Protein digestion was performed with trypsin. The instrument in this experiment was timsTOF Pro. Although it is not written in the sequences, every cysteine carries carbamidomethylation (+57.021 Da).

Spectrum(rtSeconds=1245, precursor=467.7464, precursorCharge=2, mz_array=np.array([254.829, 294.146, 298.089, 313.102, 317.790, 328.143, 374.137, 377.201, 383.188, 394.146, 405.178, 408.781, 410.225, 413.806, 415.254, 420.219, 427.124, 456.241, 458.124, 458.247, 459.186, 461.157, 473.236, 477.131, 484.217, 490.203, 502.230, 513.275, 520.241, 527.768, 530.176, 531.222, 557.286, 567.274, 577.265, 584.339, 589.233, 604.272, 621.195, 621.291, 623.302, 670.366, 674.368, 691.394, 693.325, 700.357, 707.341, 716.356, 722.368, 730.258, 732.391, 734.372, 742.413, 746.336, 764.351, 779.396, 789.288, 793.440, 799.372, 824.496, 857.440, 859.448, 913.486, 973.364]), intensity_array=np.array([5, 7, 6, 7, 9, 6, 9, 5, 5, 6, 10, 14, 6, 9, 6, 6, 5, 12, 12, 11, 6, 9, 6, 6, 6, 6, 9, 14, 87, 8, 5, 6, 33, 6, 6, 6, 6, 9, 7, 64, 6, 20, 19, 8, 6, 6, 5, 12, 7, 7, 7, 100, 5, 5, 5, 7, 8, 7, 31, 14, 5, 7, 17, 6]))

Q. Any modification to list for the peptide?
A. Yes. To report: oxidation on M7.

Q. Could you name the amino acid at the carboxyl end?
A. The residue is lysine (K).

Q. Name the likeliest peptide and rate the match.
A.
* SLITPEM[+15.9949]K - 99%

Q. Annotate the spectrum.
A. y2 294.15, int PEM[+15.9949] 374.14, y3-H2O 405.18, b4 415.25, y4-CH4SO 456.24, y4-H2O 502.23, y4 520.24, y5 621.29, y6-H2O 716.36, y6 734.37

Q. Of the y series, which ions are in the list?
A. y2, y4, y5 and y6.

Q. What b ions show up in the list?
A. b4.

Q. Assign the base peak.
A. At m/z 734.372: y6, corresponding to the last 6 residues (ITPEMK), charge 1+.